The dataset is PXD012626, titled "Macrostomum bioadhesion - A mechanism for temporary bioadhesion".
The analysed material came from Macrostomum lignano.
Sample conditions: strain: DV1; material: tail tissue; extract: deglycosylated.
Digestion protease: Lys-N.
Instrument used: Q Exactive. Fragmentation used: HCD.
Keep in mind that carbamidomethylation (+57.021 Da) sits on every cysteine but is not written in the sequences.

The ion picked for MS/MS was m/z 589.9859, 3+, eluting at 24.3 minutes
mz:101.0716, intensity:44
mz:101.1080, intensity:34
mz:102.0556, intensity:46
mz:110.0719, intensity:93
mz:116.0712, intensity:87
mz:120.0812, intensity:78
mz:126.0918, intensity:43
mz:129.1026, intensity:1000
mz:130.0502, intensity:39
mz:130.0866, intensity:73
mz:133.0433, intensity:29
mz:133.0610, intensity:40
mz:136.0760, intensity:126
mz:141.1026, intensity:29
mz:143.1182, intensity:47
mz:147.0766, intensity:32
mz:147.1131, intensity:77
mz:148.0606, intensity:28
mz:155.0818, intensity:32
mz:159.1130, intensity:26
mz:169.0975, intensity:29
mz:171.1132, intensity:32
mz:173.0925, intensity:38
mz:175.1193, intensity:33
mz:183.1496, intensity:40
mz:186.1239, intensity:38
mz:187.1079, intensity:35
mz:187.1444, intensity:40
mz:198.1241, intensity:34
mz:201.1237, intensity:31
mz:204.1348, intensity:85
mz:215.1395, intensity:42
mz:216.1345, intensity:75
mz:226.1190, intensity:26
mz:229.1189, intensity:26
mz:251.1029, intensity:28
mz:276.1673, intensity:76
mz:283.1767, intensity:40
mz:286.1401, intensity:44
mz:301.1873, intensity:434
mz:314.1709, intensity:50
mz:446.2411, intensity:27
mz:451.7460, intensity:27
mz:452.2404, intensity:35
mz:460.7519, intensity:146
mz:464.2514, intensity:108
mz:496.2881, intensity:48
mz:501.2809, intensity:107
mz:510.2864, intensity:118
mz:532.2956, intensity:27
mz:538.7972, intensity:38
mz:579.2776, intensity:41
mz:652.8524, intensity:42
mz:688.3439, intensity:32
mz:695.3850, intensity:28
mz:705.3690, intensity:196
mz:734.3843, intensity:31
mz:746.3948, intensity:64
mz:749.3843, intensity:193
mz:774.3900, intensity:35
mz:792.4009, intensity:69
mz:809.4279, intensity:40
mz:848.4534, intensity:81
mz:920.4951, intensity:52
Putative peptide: KFRASDSKVGIDYPGK [uncertain, 50%]; else KFRASDSKVGLDYPGK [uncertain, 50%]
Leucine and isoleucine cannot be told apart here.
Ions assigned for the first candidate:
ion	m/z
a1	101.1080
immonium F	120.0812
y1-H2O	129.1026
y1-NH3	130.0866
immonium Y	136.0760
internal GI-CO	143.1182
y1	147.1131
internal PG	155.0818
internal GI	171.1132
y2-H2O	186.1239
y2-NH3	187.1079
internal SK-H2O	198.1241
internal ID-CO	201.1237
y2	204.1348
internal SK	216.1345
internal ID	229.1189
y3-H2O	283.1767
internal GID	286.1401
y3	301.1873
y4-H2O	446.2411
b8-H2O^2	451.7460
b8-NH3^2	452.2404
b8^2	460.7519
y4	464.2514
b9-H2O^2	501.2809
b9^2	510.2864
y10^2	532.2956
b10^2	538.7972
y5	579.2776
b12^2	652.8524
b6-NH3	688.3439
b6	705.3690
b13^2	734.3843
y7	749.3843
b7-H2O	774.3900
b7	792.4009
y8	848.4534
b8	920.4951